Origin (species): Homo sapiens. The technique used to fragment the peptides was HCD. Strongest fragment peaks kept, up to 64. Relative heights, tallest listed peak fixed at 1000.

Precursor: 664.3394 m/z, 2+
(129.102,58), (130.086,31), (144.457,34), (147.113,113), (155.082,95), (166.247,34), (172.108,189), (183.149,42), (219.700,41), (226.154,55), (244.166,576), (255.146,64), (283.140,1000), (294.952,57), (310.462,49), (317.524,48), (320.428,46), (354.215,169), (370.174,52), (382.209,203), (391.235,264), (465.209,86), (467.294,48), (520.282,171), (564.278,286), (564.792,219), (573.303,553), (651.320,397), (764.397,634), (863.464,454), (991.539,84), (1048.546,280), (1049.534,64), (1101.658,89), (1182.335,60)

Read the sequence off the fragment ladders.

Taking the precursor at m/z 664.3394 with its charge of 2+, we get a neutral mass of 1326.664 Da.

y series read C-terminus first; origin at water plus a proton (19.018):
y1 147.113: +128.095 = K
y2 244.166: +97.053 = P
y3 391.235: +147.069 = F
y4 520.282: +129.047 = E
y5 651.320: +131.038 = M
y6 764.397: +113.077 = L/I
y7 863.464: +99.067 = V
y8 991.539: +128.075 = Q
y9 1048.546: +57.007 = G
Remaining mass between the last y ion and MH+: 279.13 = an unread stretch

b fragments, read from the N-terminus, starting with one proton (1.007):
b 465.209: +464.202 = an unread stretch
b 564.278: +99.069 = V

Together the steps give [279.13 Da]GQVLMEFPK, with each open stretch written as its mass. L = Leu or Ile.

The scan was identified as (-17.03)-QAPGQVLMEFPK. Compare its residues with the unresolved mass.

The gap of 279.13 is (-17.03)-QAP, calculated 279.122.
The whole peptide comes to 1326.664 Da, against 1326.664 measured.

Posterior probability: 99%
Interpreted peaks:
m/z 147.113: y1
m/z 244.166: y2
m/z 391.235: y3
m/z 520.282: y4
m/z 651.320: y5
m/z 764.397: y6
m/z 863.464: y7
m/z 991.539: y8
m/z 1048.546: y9
m/z 573.303: y10++
m/z 465.209: b5
m/z 564.278: b6
m/z 129.102: y1-H2O
m/z 130.086: y1-NH3
m/z 226.154: y2-H2O
m/z 564.792: y10-NH3++
m/z 155.082: a2
m/z 283.140: PGQ internal
m/z 382.209: PGQV internal